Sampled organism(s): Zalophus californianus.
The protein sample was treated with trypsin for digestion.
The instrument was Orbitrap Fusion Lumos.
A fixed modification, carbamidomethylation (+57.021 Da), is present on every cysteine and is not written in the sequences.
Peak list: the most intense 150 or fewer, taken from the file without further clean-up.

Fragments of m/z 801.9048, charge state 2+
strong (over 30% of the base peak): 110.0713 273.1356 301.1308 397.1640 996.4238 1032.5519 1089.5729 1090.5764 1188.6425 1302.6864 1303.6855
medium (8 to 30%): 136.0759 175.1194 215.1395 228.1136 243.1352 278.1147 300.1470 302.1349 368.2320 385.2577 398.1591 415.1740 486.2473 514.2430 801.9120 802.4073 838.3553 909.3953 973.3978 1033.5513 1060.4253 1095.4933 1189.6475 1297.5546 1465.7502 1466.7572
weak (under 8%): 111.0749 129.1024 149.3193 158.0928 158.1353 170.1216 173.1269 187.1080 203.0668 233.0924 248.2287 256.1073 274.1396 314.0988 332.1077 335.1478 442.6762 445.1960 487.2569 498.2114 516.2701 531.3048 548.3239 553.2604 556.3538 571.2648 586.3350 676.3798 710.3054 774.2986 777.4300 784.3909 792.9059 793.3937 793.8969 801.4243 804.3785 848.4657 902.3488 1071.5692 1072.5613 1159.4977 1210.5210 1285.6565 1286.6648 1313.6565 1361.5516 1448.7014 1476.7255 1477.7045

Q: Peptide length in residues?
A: Number of residues: 14.

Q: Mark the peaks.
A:
y(1) +R: 175.1194
y(3) +PL: 385.2577
y(4) +Y: 548.3239
y(5) +Q: 676.3798
y(6) +T: 777.4300
y(7) +A: 848.4657
y(9) +PS: 1032.5519
y(10) +G: 1089.5729
y(11) +V: 1188.6425
y(12) +N: 1302.6864
y(13) +Y: 1465.7502
b(2) +HY: 301.1308
b(3) +N: 415.1740
b(4) +V: 514.2430
b(5) +G: 571.2648
y(1)-NH3: 158.0928
y(3)-NH3: 368.2320
y(10)-H2O: 1071.5692
y(12)-NH3: 1285.6565
b(3)-H2O: 397.1640
a(2): 273.1356
a(4): 486.2473
prec-H2O 2+: 792.9059
prec-NH3 2+: 793.3937
prec 2+: 801.9120
internal-YN: 278.1147
Imm-H: 110.0713
Imm-Y: 136.0759
Imm-H isotope: 111.0749
a(2) isotope: 274.1396
b(2) isotope: 302.1349
prec-NH3 2+ isotope: 793.8969
prec 2+ isotope: 802.4073
y(9) isotope: 1033.5513
y(10) isotope: 1090.5764
y(11) isotope: 1189.6475
y(12)-NH3 isotope: 1286.6648
y(12) isotope: 1303.6855
y(13) isotope: 1466.7572

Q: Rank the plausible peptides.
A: HYNVGPSATQYPLR [high]
Further peaks fit a co-eluting peptide: LESDVSAQM[Oxidation]EYCR (2+), giving b(2) 243.1352, b(4) 445.1960, y(3) 498.2114, y(5) 774.2986, y(6) 902.3488, y(8) 1060.4253, y(9) 1159.4977, y(11) 1361.5516